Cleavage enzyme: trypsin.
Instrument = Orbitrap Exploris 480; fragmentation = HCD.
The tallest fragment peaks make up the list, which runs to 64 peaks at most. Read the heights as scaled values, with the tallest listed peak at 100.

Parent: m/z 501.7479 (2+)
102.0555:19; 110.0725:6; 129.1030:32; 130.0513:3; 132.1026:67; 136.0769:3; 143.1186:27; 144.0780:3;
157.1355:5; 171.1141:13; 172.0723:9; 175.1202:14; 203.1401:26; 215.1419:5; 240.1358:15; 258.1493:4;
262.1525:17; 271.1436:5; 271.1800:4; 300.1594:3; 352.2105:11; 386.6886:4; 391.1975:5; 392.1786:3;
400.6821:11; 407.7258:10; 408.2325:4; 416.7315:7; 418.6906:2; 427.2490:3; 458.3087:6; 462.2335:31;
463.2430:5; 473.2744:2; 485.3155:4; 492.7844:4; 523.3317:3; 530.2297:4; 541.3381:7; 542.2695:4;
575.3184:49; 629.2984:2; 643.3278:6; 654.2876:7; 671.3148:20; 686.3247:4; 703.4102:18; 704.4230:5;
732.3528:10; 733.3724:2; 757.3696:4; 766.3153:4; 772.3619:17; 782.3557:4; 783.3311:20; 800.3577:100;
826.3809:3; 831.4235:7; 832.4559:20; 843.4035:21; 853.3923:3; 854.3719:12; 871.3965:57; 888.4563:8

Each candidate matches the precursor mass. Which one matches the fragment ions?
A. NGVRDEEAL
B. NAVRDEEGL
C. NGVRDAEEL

(A)
In terms of matched b and y ions, the counts are 13 for A, 3 for B and 9 for C.

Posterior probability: 99%
Matched peaks: 102.0555 = immonium E | 132.1026 = y1 | 144.0780 = a2 | 172.0723 = b2 | 203.1401 = y2 | 271.1436 = b3 | 400.6821 = b7(2+) | 427.2490 = b4 | 542.2695 = b5 | 654.2876 = b6-NH3 | 671.3148 = b6 | 732.3528 = y6 | 772.3619 = a7 | 782.3557 = b7-H2O | 783.3311 = b7-NH3 | 800.3577 = b7 | 831.4235 = y7 | 843.4035 = a8 | 853.3923 = b8-H2O | 854.3719 = b8-NH3 | 871.3965 = b8 | 888.4563 = y8
Looks chimeric with: GLEKLAESR, charge 2, m/z 501.79; its peaks: 171.1141 = b2 | 175.1202 = y1 | 262.1525 = y2 | 300.1594 = b3 | 391.1975 = y3 | 462.2335 = y4 | 541.3381 = b5 | 575.3184 = y5 | 703.4102 = y6 | 832.4559 = y7